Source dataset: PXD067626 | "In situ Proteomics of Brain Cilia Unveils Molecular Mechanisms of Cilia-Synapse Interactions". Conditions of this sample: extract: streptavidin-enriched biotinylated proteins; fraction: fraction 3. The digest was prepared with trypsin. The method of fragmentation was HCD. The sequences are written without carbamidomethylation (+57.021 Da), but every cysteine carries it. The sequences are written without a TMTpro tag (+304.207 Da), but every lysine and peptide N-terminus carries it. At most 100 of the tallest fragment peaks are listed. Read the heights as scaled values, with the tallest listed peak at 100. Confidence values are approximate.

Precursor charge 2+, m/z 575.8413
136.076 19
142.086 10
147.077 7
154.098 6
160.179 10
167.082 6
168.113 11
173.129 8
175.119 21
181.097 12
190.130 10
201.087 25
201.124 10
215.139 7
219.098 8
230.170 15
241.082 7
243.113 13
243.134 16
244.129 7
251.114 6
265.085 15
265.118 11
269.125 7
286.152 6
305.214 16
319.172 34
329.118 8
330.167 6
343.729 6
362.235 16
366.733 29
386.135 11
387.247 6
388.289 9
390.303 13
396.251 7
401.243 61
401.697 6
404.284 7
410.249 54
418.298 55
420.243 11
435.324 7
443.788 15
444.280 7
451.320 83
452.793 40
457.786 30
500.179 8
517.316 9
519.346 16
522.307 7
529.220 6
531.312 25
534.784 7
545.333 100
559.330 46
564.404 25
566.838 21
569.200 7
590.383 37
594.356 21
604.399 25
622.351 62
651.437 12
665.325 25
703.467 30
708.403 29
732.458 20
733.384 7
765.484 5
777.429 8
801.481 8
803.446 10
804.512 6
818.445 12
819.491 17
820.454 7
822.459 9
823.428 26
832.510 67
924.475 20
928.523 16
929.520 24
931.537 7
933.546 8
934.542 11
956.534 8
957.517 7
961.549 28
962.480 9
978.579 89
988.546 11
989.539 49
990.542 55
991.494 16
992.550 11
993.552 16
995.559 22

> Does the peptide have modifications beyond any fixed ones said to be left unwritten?
Nope.

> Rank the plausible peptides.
{"LTALEGSR": "90%"}

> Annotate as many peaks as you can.
| m/z | ion |
|---|---|
| 175.119 | y(1) |
| 305.214 | intact tag |
| 319.172 | y(3) |
| 390.303 | a(1) |
| 418.298 | b(1) |
| 519.346 | b(2) |
| 566.838 | p-H2O++ |
| 590.383 | b(3) |
| 703.467 | b(4) |
| 733.384 | y(7) |
| 804.512 | a(5) |
| 832.510 | b(5) |

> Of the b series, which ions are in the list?
b1, b2, b3, b4 and b5.